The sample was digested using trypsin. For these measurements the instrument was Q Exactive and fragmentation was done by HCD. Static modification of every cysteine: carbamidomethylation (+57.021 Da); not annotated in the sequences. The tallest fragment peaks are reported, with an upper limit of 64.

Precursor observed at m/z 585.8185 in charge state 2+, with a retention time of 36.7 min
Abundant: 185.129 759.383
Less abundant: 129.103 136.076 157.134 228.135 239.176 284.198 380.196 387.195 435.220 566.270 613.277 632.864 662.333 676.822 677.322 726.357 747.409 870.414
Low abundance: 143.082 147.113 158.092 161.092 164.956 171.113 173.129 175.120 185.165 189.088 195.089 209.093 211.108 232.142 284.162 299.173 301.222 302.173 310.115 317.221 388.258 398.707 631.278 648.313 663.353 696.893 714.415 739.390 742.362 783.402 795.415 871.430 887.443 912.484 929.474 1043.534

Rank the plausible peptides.
IAVQPGGCAGLK - 0.99

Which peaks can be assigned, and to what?
759.38: y8+, 185.13: b2+, 870.41: y9-NH3+, 228.14: int. VQ, 380.20: y8++, 662.33: y7+, 129.10: y1-H2O+, 157.13: a2+, 284.20: b3+, 147.11: y1+, 299.17: int. AVQ, 887.44: y9+, 742.36: y8-NH3+, 388.26: y4+, 317.22: y3+, 171.11: int. AV

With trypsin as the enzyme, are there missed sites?
No, none.

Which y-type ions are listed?
y1, y3, y4, y7, y8 and y9.